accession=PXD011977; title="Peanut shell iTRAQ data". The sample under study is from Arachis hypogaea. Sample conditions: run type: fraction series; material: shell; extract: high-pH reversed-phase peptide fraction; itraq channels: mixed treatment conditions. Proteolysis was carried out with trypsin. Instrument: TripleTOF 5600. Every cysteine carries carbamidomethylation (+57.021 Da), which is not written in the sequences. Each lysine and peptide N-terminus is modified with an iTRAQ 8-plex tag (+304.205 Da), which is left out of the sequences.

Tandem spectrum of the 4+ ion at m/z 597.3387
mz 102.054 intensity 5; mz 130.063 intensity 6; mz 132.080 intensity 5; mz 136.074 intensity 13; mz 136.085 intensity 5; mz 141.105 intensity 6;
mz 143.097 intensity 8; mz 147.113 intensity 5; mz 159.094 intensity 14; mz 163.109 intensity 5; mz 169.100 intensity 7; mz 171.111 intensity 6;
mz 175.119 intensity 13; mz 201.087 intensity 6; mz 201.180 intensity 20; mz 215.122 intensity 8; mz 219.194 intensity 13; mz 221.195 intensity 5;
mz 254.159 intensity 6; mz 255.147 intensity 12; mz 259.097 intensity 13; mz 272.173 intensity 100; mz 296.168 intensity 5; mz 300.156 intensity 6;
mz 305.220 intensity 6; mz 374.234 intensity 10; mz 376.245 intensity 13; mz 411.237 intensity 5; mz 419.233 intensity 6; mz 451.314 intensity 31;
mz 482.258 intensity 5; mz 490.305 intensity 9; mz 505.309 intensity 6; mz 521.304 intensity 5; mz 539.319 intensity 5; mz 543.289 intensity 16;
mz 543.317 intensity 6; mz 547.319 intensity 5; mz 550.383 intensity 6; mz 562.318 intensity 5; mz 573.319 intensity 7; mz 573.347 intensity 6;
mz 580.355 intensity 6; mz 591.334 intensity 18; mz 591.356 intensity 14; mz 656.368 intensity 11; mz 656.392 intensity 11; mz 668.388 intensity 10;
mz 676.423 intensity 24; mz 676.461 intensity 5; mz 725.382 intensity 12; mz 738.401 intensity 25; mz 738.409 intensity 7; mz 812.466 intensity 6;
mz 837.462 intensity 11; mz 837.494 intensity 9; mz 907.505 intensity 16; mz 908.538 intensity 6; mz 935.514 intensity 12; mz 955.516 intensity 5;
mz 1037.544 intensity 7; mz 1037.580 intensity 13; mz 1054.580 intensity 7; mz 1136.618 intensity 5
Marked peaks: 451.314 = y1 +K; 676.423 = y3 +PQ; 374.234 = y4 2+ +A; 539.319 = b2 +SF; 725.382 = b4 +EG; 935.514 = b6 +PL; 521.304 = b2-H2O; 102.054 = imm E
Interpretation: SFEGPLFFPALEAPQK, 0.90
Mods: only the fixed ones
Theoretical neutral mass: 2385.3194 Da
Error: +2.6 ppm
Matched intensity: 16%
Source protein: YTH domain-containing family protein (Ahy_Scaffold6g108013, A0A444WP46)
Position in protein: 507-522
Organism: Arachis hypogaea
Residues the ladder does not order: S1-F2, E3-G4, P5-L6, F7-E12, P14-Q15
Likely also present: ANTFVAEVLGVDPR (3+, m/z 598.00): 175.119 = y1; 272.173 = y2; 543.289 = y5; 591.334 = b3; 656.368 = y6; 738.409 = b4; 955.516 = y9; 1054.580 = y10; 1136.618 = b8